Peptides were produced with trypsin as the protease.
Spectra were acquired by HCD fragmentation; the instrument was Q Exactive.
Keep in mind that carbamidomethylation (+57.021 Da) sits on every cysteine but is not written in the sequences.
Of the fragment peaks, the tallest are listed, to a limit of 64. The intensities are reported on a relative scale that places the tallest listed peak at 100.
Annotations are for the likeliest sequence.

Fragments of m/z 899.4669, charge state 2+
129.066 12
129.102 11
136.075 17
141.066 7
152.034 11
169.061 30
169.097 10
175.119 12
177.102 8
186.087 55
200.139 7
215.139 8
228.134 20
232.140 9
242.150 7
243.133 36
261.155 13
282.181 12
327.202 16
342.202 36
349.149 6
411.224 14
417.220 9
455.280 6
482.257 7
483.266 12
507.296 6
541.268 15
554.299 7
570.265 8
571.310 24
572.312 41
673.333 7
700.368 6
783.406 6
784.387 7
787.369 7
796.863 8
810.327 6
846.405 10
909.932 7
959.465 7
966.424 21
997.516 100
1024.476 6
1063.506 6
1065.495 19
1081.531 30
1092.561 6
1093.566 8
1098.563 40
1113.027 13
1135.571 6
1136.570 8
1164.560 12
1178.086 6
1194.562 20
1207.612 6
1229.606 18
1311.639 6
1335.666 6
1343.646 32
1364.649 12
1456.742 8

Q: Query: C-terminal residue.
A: R, arginine.

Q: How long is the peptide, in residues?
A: The peptide is 16 residues long.

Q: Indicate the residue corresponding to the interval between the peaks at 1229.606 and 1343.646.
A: The observed gap, 114.040, agrees with the residue mass of asparagine (N), 114.043.

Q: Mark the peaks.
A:
| m/z | ion |
|---|---|
| 175.12 | y1 +R |
| 232.14 | y2 +G |
| 417.22 | y4 +GQ |
| 673.33 | y6 +QQ |
| 997.52 | y9 +PLN |
| 1098.56 | y10 +T |
| 1229.61 | y11 +M |
| 1343.65 | y12 +N |
| 1456.74 | y13 +I |
| 243.13 | b2 +LE |
| 342.20 | b3 +V |
| 700.37 | b6 +INM |
| 1081.53 | y10-NH3 |
| 541.27 | y10-NH3^2 |
| 783.41 | b7-H2O |
| 784.39 | b7-NH3 |
| 215.14 | a2 |
| 186.09 | internal-QG |
| 200.14 | internal-IN-CO |
| 228.13 | internal-IN |
| 327.20 | internal-VIN |

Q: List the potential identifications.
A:
  LEVINMTPLNQQGQGR (confidence 99%)
Likely co-fragmented peptide: GDGVGTFVVGVNDDQYR (2+, m/z 899.42): y8 966.42, y9 1065.50, y10 1164.56, y11 1311.64